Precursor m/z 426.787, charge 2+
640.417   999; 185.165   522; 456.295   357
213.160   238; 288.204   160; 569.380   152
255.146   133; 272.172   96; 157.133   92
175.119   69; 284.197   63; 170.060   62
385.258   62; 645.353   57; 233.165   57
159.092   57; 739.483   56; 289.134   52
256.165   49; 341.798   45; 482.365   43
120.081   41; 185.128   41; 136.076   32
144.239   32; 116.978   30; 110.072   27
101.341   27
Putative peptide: LVAIAIPR
Assignment confidence: near certain
Alternatives: none in contention
PTMs: none
Calculated monoisotopic mass: 851.5593 Da
Explained intensity: 80%
Bond coverage: 7 of 7
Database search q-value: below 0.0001
Protein: Large ribosomal subunit protein uL5 (rplE, A0A0D8FXN9)
Species: Ferrimicrobium acidiphilum
Observed mass: 851.559 Da
Residues the ladder does not order: none
Ion assignments:
- 157.133: internal AI-CO
- 175.119: y1
- 185.128: internal AI
- 185.165: a2
- 213.160: b2
- 255.146: y2-NH3
- 256.165: internal AIA
- 272.172: y2
- 284.197: b3
- 385.258: y3
- 456.295: y4
- 569.380: y5
- 640.417: y6
- 739.483: y7

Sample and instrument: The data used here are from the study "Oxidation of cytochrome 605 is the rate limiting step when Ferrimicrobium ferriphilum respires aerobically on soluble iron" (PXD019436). The analysed material came from Ferrimicrobium acidiphilum DSM 19497. The sample was digested using trypsin. How were the spectra acquired? On Orbitrap Fusion, using HCD.